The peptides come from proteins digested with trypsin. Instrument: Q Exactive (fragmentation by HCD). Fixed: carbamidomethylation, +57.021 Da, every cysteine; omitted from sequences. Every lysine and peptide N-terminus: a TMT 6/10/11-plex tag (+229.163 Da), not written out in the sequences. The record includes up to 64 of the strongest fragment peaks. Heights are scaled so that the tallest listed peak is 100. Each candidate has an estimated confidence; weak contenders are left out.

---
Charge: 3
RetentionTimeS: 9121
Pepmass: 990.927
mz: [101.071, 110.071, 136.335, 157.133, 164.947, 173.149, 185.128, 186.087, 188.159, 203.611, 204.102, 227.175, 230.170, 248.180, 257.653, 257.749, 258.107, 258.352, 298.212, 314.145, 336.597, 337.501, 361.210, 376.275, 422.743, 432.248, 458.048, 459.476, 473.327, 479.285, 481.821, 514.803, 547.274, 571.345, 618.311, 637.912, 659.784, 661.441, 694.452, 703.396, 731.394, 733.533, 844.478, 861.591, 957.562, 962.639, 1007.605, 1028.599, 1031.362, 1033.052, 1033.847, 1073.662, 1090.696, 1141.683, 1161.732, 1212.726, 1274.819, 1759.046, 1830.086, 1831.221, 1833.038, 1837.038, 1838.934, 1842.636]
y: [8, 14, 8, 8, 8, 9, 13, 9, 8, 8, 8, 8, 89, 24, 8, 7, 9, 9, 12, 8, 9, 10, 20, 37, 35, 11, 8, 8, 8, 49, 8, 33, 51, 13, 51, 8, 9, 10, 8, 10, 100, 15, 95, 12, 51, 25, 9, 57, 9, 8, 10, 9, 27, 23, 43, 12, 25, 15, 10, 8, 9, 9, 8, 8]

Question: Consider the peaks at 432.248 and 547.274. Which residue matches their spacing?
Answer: A gap of 115.026 fits aspartate (D), residue mass 115.027.

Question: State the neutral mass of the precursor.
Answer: 2969.759 Da [(m/z − 1.00728) × 3].

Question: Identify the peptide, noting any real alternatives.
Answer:
* MADAIILAIAGGQELLAQTQKK [confident, 99%]

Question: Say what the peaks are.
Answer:
y1+: 376.275
y2+: 733.533
y3+: 861.591
y4+: 962.639
y4++: 481.821
y5+: 1090.696
y6+: 1161.732
y7+: 1274.819
y7++: 637.912
y8++: 694.452
y12+: 1759.046
y13+: 1830.086
y15++: 1007.605
b1+: 361.210
b2+: 432.248
b3+: 547.274
b4+: 618.311
b5+: 731.394
b6+: 844.478
b7+: 957.562
b8+: 1028.599
b9+: 1141.683
b10+: 1212.726
y5-NH3+: 1073.662
a5+: 703.396
internal-AI-CO: 157.133
internal-AI: 185.128
internal-GQ: 186.087
internal-II: 227.175
internal-QE: 258.107
internal-AII: 298.212
internal-AGGQ: 314.145
imm. Q: 101.071
intact tag: 230.170

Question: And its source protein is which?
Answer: Protein transport protein Sec31A (Sec31a, Q3UPL0), residues 594 to 615.

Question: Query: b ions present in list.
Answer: b1, b2, b3, b4, b5, b6, b7, b8, b9 and b10.

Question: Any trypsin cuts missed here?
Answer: The sequence shows 1: after K21.